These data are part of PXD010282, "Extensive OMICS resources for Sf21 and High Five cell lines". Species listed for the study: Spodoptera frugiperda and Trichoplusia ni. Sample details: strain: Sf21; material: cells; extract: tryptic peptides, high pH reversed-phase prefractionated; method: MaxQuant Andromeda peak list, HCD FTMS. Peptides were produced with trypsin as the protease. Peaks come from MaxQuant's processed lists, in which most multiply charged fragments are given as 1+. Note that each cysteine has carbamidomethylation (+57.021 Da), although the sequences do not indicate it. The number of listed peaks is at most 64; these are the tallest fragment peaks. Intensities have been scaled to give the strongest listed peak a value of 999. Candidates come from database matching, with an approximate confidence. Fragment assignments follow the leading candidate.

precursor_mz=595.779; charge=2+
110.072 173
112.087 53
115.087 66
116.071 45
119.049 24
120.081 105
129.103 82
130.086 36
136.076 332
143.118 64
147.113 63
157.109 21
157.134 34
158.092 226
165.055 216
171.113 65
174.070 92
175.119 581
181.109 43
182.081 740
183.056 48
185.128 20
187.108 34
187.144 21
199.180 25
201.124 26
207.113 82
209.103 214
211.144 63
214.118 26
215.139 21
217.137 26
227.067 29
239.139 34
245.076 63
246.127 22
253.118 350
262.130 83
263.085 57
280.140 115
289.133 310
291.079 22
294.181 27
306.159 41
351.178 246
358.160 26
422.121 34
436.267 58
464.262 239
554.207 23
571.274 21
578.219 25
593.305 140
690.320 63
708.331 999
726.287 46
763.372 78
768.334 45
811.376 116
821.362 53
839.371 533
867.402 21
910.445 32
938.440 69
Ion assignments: 110.072 = imm. H | 136.076 = imm. Y | 143.118 = internal VA-CO | 157.134 = internal AI-CO | 171.113 = internal VA | 181.109 = a2 | 182.081 = y1 | 185.128 = internal AI | 209.103 = b2 | 214.118 = internal AAA | 227.067 = internal ED-H2O | 245.076 = internal ED | 253.118 = y2 | 262.130 = b3-H2O | 280.140 = b3 | 351.178 = b4 | 358.160 = internal IED | 436.267 = a5 | 464.262 = b5 | 593.305 = b6 | 690.320 = b7-H2O | 708.331 = b7 | 811.376 = a8 | 821.362 = b8-H2O | 839.371 = b8 | 910.445 = a9 | 938.440 = b9
Top candidate: HAAAIEDMVAY [near certain, 99%]
PTMs: none; Matched intensity: 64%; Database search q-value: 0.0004; Source protein: 26S proteasome non-ATPase regulatory subunit 1 (LOC118267453, A0A2H1W0Q6); Protein positions: 528-538; Species: Spodoptera frugiperda; Measured neutral mass: 1189.543 Da; Cleavage: one end was not made by the enzyme; Stretches of unproven order: H1-A2